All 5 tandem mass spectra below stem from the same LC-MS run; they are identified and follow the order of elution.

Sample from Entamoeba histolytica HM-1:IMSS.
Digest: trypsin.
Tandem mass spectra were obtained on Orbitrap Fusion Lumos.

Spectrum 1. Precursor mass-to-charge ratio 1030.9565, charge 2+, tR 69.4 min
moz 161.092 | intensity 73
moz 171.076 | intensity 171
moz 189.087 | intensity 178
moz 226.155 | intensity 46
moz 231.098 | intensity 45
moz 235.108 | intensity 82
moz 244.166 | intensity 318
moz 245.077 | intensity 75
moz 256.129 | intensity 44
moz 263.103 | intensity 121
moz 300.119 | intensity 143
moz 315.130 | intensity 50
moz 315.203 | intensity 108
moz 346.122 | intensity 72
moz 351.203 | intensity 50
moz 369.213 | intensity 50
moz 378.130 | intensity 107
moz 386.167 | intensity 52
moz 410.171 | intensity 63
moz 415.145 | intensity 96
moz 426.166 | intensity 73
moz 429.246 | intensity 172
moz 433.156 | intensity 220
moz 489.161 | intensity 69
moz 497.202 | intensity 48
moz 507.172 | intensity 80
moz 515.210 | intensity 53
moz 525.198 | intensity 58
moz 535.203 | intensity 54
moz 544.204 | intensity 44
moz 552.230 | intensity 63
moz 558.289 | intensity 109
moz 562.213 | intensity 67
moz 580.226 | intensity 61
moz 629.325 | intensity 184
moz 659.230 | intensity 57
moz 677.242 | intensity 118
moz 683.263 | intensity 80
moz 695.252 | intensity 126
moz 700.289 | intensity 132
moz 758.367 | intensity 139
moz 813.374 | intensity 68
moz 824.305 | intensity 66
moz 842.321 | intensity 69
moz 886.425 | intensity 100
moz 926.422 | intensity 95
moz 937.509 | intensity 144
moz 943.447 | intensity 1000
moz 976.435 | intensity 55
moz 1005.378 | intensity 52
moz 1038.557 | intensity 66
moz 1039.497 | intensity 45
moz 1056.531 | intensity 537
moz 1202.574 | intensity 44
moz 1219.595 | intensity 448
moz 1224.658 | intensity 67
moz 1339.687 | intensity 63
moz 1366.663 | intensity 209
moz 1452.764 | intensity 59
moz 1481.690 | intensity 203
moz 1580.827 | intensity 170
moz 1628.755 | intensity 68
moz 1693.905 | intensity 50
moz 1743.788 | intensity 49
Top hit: STEDFDFYIGQEAENAPK - firm, 99%
Monoisotopic mass: 2059.9011 Da; Protein: Actin-related protein 3, putative (EHI_198930, C4LWT9); Species: Entamoeba histolytica; Order taken from the database: S1-T2, P17-K18
Assigned peaks:
moz 161.092 | intensity 73 | ann a(2)
moz 171.076 | intensity 171 | ann b(2)-18
moz 189.087 | intensity 178 | ann b(2)
moz 226.155 | intensity 46 | ann y(2)-18
moz 231.098 | intensity 45 | ann internal TE
moz 235.108 | intensity 82 | ann internal DF-28
moz 244.166 | intensity 318 | ann y(2)
moz 245.077 | intensity 75 | ann internal ED
moz 256.129 | intensity 44 | ann ?
moz 263.103 | intensity 121 | ann internal DF
moz 300.119 | intensity 143 | ann b(3)-18
moz 315.130 | intensity 50 | ann internal GQE
moz 315.203 | intensity 108 | ann y(3)
moz 346.122 | intensity 72 | ann internal TED
moz 351.203 | intensity 50 | ann ?
moz 369.213 | intensity 50 | ann ?
moz 378.130 | intensity 107 | ann internal DFD
moz 386.167 | intensity 52 | ann internal GQEA
moz 410.171 | intensity 63 | ann internal FDF
moz 415.145 | intensity 96 | ann b(4)-18
moz 426.166 | intensity 73 | ann internal DFY
moz 429.246 | intensity 172 | ann y(4)
moz 433.156 | intensity 220 | ann b(4)
moz 489.161 | intensity 69 | ann ?
moz 497.202 | intensity 48 | ann ?
moz 507.172 | intensity 80 | ann internal EDFD
moz 515.210 | intensity 53 | ann ?
moz 525.198 | intensity 58 | ann internal DFDF
moz 535.203 | intensity 54 | ann ?
moz 544.204 | intensity 44 | ann ?
moz 552.230 | intensity 63 | ann a(5)
moz 558.289 | intensity 109 | ann y(5)
moz 562.213 | intensity 67 | ann b(5)-18
moz 580.226 | intensity 61 | ann b(5)
moz 629.325 | intensity 184 | ann y(6)
moz 659.230 | intensity 57 | ann ?
moz 677.242 | intensity 118 | ann b(6)-18
moz 683.263 | intensity 80 | ann ?
moz 695.252 | intensity 126 | ann b(6)
moz 700.289 | intensity 132 | ann ?
moz 758.367 | intensity 139 | ann y(7)
moz 813.374 | intensity 68 | ann ?
moz 824.305 | intensity 66 | ann b(7)-18
moz 842.321 | intensity 69 | ann b(7)
moz 886.425 | intensity 100 | ann y(8)
moz 926.422 | intensity 95 | ann y(9)-17
moz 937.509 | intensity 144 | ann ?
moz 943.447 | intensity 1000 | ann y(9)
moz 976.435 | intensity 55 | ann ?
moz 1005.378 | intensity 52 | ann b(8)
moz 1038.557 | intensity 66 | ann ?
moz 1039.497 | intensity 45 | ann y(10)-17
moz 1056.531 | intensity 537 | ann y(10)
moz 1202.574 | intensity 44 | ann y(11)-17
moz 1219.595 | intensity 448 | ann y(11)
moz 1224.658 | intensity 67 | ann ?
moz 1339.687 | intensity 63 | ann ?
moz 1366.663 | intensity 209 | ann y(12)
moz 1452.764 | intensity 59 | ann ?
moz 1481.690 | intensity 203 | ann y(13)
moz 1580.827 | intensity 170 | ann ?
moz 1628.755 | intensity 68 | ann y(14)
moz 1693.905 | intensity 50 | ann ?
moz 1743.788 | intensity 49 | ann y(15)

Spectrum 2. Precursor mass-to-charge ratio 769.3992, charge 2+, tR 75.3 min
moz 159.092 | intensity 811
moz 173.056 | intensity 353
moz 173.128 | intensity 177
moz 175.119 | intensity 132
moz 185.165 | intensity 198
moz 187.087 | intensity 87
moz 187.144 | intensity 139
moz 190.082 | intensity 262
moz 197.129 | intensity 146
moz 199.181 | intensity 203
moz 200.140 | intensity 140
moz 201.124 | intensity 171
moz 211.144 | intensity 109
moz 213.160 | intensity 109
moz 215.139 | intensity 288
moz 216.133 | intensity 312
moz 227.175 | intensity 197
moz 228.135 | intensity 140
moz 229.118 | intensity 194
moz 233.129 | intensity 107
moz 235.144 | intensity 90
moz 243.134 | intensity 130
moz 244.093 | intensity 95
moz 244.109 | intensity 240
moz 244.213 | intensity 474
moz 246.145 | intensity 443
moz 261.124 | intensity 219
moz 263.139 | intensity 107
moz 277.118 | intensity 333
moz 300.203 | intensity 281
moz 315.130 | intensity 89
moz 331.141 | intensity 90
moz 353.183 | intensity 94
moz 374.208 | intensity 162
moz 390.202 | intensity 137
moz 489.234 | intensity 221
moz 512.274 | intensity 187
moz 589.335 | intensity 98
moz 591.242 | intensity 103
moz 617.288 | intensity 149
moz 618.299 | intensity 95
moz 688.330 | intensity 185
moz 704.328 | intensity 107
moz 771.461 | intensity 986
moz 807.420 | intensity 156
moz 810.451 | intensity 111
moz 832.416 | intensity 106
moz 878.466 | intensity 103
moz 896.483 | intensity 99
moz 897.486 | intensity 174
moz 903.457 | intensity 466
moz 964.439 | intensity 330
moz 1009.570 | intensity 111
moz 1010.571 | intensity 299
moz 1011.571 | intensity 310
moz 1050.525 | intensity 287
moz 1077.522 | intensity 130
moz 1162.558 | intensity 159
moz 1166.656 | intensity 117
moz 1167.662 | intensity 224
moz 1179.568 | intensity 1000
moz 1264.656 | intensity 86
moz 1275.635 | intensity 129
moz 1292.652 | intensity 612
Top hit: SKPYIDQAFELIN - firm, 99%
Monoisotopic mass: 1536.7824 Da; Protein: Uncharacterized protein (EHI_081710, C4M698); Species: Entamoeba histolytica; Order taken from the database: S1-K2, P3-I5, D6-Q7, I12-N13
Assigned peaks:
moz 159.092 | intensity 811 | ann ?
moz 173.056 | intensity 353 | ann ?
moz 173.128 | intensity 177 | ann ?
moz 175.119 | intensity 132 | ann ?
moz 185.165 | intensity 198 | ann ?
moz 187.087 | intensity 87 | ann ?
moz 187.144 | intensity 139 | ann ?
moz 190.082 | intensity 262 | ann ?
moz 197.129 | intensity 146 | ann ?
moz 199.181 | intensity 203 | ann ?
moz 200.140 | intensity 140 | ann ?
moz 201.124 | intensity 171 | ann ?
moz 211.144 | intensity 109 | ann ?
moz 213.160 | intensity 109 | ann ?
moz 215.139 | intensity 288 | ann ?
moz 216.133 | intensity 312 | ann b(2)
moz 227.175 | intensity 197 | ann ?
moz 228.135 | intensity 140 | ann y(2)-18
moz 229.118 | intensity 194 | ann y(2)-17
moz 233.129 | intensity 107 | ann ?
moz 235.144 | intensity 90 | ann ?
moz 243.134 | intensity 130 | ann ?
moz 244.093 | intensity 95 | ann ?
moz 244.109 | intensity 240 | ann ?
moz 244.213 | intensity 474 | ann ?
moz 246.145 | intensity 443 | ann y(2)
moz 261.124 | intensity 219 | ann ?
moz 263.139 | intensity 107 | ann ?
moz 277.118 | intensity 333 | ann ?
moz 300.203 | intensity 281 | ann ?
moz 315.130 | intensity 89 | ann internal DQA
moz 331.141 | intensity 90 | ann ?
moz 353.183 | intensity 94 | ann ?
moz 374.208 | intensity 162 | ann internal PYI
moz 390.202 | intensity 137 | ann internal FEL
moz 489.234 | intensity 221 | ann internal PYID
moz 512.274 | intensity 187 | ann ?
moz 589.335 | intensity 98 | ann b(5)
moz 591.242 | intensity 103 | ann ?
moz 617.288 | intensity 149 | ann ?
moz 618.299 | intensity 95 | ann ?
moz 688.330 | intensity 185 | ann internal PYIDQA
moz 704.328 | intensity 107 | ann ?
moz 771.461 | intensity 986 | ann ?
moz 807.420 | intensity 156 | ann ?
moz 810.451 | intensity 111 | ann ?
moz 832.416 | intensity 106 | ann b(7)
moz 878.466 | intensity 103 | ann ?
moz 896.483 | intensity 99 | ann ?
moz 897.486 | intensity 174 | ann ?
moz 903.457 | intensity 466 | ann b(8)
moz 964.439 | intensity 330 | ann ?
moz 1009.570 | intensity 111 | ann ?
moz 1010.571 | intensity 299 | ann ?
moz 1011.571 | intensity 310 | ann ?
moz 1050.525 | intensity 287 | ann b(9)
moz 1077.522 | intensity 130 | ann ?
moz 1162.558 | intensity 159 | ann ?
moz 1166.656 | intensity 117 | ann ?
moz 1167.662 | intensity 224 | ann ?
moz 1179.568 | intensity 1000 | ann b(10)
moz 1264.656 | intensity 86 | ann a(11)
moz 1275.635 | intensity 129 | ann b(11)-17
moz 1292.652 | intensity 612 | ann b(11)

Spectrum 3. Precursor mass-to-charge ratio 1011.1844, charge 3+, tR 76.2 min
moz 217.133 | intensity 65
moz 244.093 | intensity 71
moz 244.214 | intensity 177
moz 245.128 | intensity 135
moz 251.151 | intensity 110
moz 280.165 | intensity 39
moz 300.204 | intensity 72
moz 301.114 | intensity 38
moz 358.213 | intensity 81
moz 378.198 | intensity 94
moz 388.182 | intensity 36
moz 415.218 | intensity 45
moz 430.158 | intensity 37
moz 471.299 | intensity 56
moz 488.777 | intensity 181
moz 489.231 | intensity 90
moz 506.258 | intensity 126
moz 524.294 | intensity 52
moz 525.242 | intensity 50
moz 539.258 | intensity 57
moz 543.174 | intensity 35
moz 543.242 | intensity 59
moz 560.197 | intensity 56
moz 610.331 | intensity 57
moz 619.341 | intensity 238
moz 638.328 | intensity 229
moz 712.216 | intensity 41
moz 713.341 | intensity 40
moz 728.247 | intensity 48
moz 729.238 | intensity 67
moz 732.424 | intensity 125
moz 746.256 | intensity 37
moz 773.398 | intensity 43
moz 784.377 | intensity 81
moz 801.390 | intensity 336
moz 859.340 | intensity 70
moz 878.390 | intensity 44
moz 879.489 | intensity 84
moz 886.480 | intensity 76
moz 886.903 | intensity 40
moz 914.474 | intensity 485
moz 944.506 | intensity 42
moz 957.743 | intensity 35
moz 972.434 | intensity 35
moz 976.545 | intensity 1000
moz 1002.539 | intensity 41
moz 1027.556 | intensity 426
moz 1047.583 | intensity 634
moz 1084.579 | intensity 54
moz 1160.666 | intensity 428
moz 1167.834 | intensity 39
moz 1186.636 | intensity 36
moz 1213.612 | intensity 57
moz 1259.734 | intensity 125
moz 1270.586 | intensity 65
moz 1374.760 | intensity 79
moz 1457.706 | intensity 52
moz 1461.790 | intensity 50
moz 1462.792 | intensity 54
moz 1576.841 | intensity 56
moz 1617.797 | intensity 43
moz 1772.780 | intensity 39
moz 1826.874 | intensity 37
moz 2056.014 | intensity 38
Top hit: IHSSNVYIIGENENSDVIAPFIIQSGSK - firm, 99%
Monoisotopic mass: 3030.5298 Da; Protein: VWFA domain-containing protein (EHI_081290, C4M5B4); Species: Entamoeba histolytica; Order taken from the database: I1-H2, S3-N5, N12-N14, S25-K28
Assigned peaks:
moz 217.133 | intensity 65 | ann internal PF-28
moz 244.093 | intensity 71 | ann internal EN
moz 244.214 | intensity 177 | ann ?
moz 245.128 | intensity 135 | ann internal PF
moz 251.151 | intensity 110 | ann b(2)
moz 280.165 | intensity 39 | ann ?
moz 300.204 | intensity 72 | ann ?
moz 301.114 | intensity 38 | ann internal GEN
moz 358.213 | intensity 81 | ann internal PFI
moz 378.198 | intensity 94 | ann y(4)
moz 388.182 | intensity 36 | ann internal SSNV
moz 415.218 | intensity 45 | ann internal SDVI
moz 430.158 | intensity 37 | ann internal GENE
moz 471.299 | intensity 56 | ann internal PFII
moz 488.777 | intensity 181 | ann y(9)^2
moz 489.231 | intensity 90 | ann y(5)-17
moz 506.258 | intensity 126 | ann y(5)
moz 524.294 | intensity 52 | ann y(10)^2
moz 525.242 | intensity 50 | ann ?
moz 539.258 | intensity 57 | ann b(5)
moz 543.174 | intensity 35 | ann ?
moz 543.242 | intensity 59 | ann ?
moz 560.197 | intensity 56 | ann ?
moz 610.331 | intensity 57 | ann a(6)
moz 619.341 | intensity 238 | ann y(6)
moz 638.328 | intensity 229 | ann b(6)
moz 712.216 | intensity 41 | ann ?
moz 713.341 | intensity 40 | ann ?
moz 728.247 | intensity 48 | ann ?
moz 729.238 | intensity 67 | ann ?
moz 732.424 | intensity 125 | ann y(7)
moz 746.256 | intensity 37 | ann ?
moz 773.398 | intensity 43 | ann a(7)
moz 784.377 | intensity 81 | ann ?
moz 801.390 | intensity 336 | ann b(7)
moz 859.340 | intensity 70 | ann ?
moz 878.390 | intensity 44 | ann b(16)-17^2
moz 879.489 | intensity 84 | ann y(8)
moz 886.480 | intensity 76 | ann a(8)
moz 886.903 | intensity 40 | ann b(16)^2
moz 914.474 | intensity 485 | ann b(8)
moz 944.506 | intensity 42 | ann ?
moz 957.743 | intensity 35 | ann ?
moz 972.434 | intensity 35 | ann ?
moz 976.545 | intensity 1000 | ann y(9)
moz 1002.539 | intensity 41 | ann ?
moz 1027.556 | intensity 426 | ann b(9)
moz 1047.583 | intensity 634 | ann y(10)
moz 1084.579 | intensity 54 | ann b(10)
moz 1160.666 | intensity 428 | ann y(11)
moz 1167.834 | intensity 39 | ann ?
moz 1186.636 | intensity 36 | ann ?
moz 1213.612 | intensity 57 | ann b(11)
moz 1259.734 | intensity 125 | ann y(12)
moz 1270.586 | intensity 65 | ann ?
moz 1374.760 | intensity 79 | ann y(13)
moz 1457.706 | intensity 52 | ann ?
moz 1461.790 | intensity 50 | ann y(14)
moz 1462.792 | intensity 54 | ann y(14) 13C
moz 1576.841 | intensity 56 | ann ?
moz 1617.797 | intensity 43 | ann ?
moz 1772.780 | intensity 39 | ann ?
moz 1826.874 | intensity 37 | ann ?
moz 2056.014 | intensity 38 | ann b(19)

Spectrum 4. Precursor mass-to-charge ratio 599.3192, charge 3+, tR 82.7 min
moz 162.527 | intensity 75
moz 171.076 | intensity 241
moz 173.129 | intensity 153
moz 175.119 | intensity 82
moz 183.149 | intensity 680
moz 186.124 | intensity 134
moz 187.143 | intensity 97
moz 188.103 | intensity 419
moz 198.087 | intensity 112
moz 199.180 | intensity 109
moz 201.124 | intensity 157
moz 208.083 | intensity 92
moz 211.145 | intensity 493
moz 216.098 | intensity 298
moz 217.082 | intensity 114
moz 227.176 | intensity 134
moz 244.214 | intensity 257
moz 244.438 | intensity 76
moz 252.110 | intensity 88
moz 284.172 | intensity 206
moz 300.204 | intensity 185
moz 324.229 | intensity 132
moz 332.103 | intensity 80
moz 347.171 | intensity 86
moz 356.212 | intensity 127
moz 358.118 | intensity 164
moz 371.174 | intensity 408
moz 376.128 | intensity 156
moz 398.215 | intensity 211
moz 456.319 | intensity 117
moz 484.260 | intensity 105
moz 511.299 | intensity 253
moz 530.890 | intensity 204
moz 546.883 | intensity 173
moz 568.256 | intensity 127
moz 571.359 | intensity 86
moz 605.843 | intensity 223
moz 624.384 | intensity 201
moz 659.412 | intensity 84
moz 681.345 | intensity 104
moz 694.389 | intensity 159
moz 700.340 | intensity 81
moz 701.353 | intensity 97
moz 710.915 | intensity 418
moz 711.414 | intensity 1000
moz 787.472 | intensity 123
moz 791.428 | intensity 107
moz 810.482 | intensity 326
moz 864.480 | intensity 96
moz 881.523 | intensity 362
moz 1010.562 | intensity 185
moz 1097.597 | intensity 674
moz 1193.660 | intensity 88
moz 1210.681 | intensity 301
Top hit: NTC(cam)PILSEAVSLLNHK - firm, 99%
Monoisotopic mass: 1794.9298 Da; Protein: FPL domain-containing protein (EHI_069620, C4LWP9); Species: Entamoeba histolytica; Order taken from the database: N1-T2, P4-I5, H15-K16
Assigned peaks:
moz 162.527 | intensity 75 | ann ?
moz 171.076 | intensity 241 | ann ?
moz 173.129 | intensity 153 | ann internal LS-28
moz 175.119 | intensity 82 | ann ?
moz 183.149 | intensity 680 | ann internal PI-28
moz 186.124 | intensity 134 | ann ?
moz 187.143 | intensity 97 | ann ?
moz 188.103 | intensity 419 | ann a(2)
moz 198.087 | intensity 112 | ann b(2)-18
moz 199.180 | intensity 109 | ann internal IL-28
moz 201.124 | intensity 157 | ann internal LS
moz 208.083 | intensity 92 | ann ?
moz 211.145 | intensity 493 | ann internal PI
moz 216.098 | intensity 298 | ann b(2)
moz 217.082 | intensity 114 | ann internal SE
moz 227.176 | intensity 134 | ann internal IL
moz 244.214 | intensity 257 | ann ?
moz 244.438 | intensity 76 | ann ?
moz 252.110 | intensity 88 | ann internal NH
moz 284.172 | intensity 206 | ann y(2)
moz 300.204 | intensity 185 | ann ?
moz 324.229 | intensity 132 | ann internal PIL
moz 332.103 | intensity 80 | ann ?
moz 347.171 | intensity 86 | ann ?
moz 356.212 | intensity 127 | ann y(6)^2
moz 358.118 | intensity 164 | ann b(3)-18
moz 371.174 | intensity 408 | ann internal C(cam)PI
moz 376.128 | intensity 156 | ann b(3)
moz 398.215 | intensity 211 | ann y(3)
moz 456.319 | intensity 117 | ann ?
moz 484.260 | intensity 105 | ann internal C(cam)PIL
moz 511.299 | intensity 253 | ann y(4)
moz 530.890 | intensity 204 | ann ?
moz 546.883 | intensity 173 | ann ?
moz 568.256 | intensity 127 | ann b(5)-18
moz 571.359 | intensity 86 | ann ?
moz 605.843 | intensity 223 | ann y(11)^2
moz 624.384 | intensity 201 | ann y(5)
moz 659.412 | intensity 84 | ann ?
moz 681.345 | intensity 104 | ann b(6)-18
moz 694.389 | intensity 159 | ann y(6)-17
moz 700.340 | intensity 81 | ann ?
moz 701.353 | intensity 97 | ann ?
moz 710.915 | intensity 418 | ann y(13)^2
moz 711.414 | intensity 1000 | ann y(6)
moz 787.472 | intensity 123 | ann ?
moz 791.428 | intensity 107 | ann ?
moz 810.482 | intensity 326 | ann y(7)
moz 864.480 | intensity 96 | ann ?
moz 881.523 | intensity 362 | ann y(8)
moz 1010.562 | intensity 185 | ann y(9)
moz 1097.597 | intensity 674 | ann y(10)
moz 1193.660 | intensity 88 | ann y(11)-17
moz 1210.681 | intensity 301 | ann y(11)

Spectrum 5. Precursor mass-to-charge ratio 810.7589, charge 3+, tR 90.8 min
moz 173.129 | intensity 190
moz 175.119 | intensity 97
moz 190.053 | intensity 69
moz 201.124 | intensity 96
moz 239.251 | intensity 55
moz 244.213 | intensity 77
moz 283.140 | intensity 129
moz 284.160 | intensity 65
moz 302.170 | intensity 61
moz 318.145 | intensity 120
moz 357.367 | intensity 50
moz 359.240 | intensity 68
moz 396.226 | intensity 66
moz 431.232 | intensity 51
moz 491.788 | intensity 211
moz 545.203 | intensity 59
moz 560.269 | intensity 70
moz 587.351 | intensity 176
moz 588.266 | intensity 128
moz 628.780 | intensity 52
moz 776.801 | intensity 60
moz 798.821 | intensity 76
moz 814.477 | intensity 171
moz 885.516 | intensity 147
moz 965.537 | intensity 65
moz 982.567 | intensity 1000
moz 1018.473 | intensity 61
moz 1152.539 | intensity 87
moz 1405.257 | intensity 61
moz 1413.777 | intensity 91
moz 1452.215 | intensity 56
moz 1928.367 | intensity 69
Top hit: SLTEPDVFEPYGIPANILDALR - good, 90%
Monoisotopic mass: 2429.2478 Da; Protein: Eukaryotic translation initiation factor 2 alpha subunit, putative (EHI_005100, C4M0A4); Species: Entamoeba histolytica; Order taken from the database: S1-L2, E4-E9, P10-I13, N16-I17, L18-D19, A20-L21
Assigned peaks:
moz 173.129 | intensity 190 | ann a(2)
moz 175.119 | intensity 97 | ann y(1)
moz 190.053 | intensity 69 | ann ?
moz 201.124 | intensity 96 | ann b(2)
moz 239.251 | intensity 55 | ann ?
moz 244.213 | intensity 77 | ann ?
moz 283.140 | intensity 129 | ann internal PAN
moz 284.160 | intensity 65 | ann b(3)-18
moz 302.170 | intensity 61 | ann b(3)
moz 318.145 | intensity 120 | ann internal PYG
moz 357.367 | intensity 50 | ann ?
moz 359.240 | intensity 68 | ann y(3)
moz 396.226 | intensity 66 | ann internal IPAN
moz 431.232 | intensity 51 | ann internal PYGI
moz 491.788 | intensity 211 | ann y(9)^2
moz 545.203 | intensity 59 | ann ?
moz 560.269 | intensity 70 | ann ?
moz 587.351 | intensity 176 | ann y(5)
moz 588.266 | intensity 128 | ann internal PDVFE
moz 628.780 | intensity 52 | ann ?
moz 776.801 | intensity 60 | ann ?
moz 798.821 | intensity 76 | ann ?
moz 814.477 | intensity 171 | ann y(7)
moz 885.516 | intensity 147 | ann y(8)
moz 965.537 | intensity 65 | ann y(9)-17
moz 982.567 | intensity 1000 | ann y(9)
moz 1018.473 | intensity 61 | ann b(9)
moz 1152.539 | intensity 87 | ann ?
moz 1405.257 | intensity 61 | ann ?
moz 1413.777 | intensity 91 | ann ?
moz 1452.215 | intensity 56 | ann ?
moz 1928.367 | intensity 69 | ann ?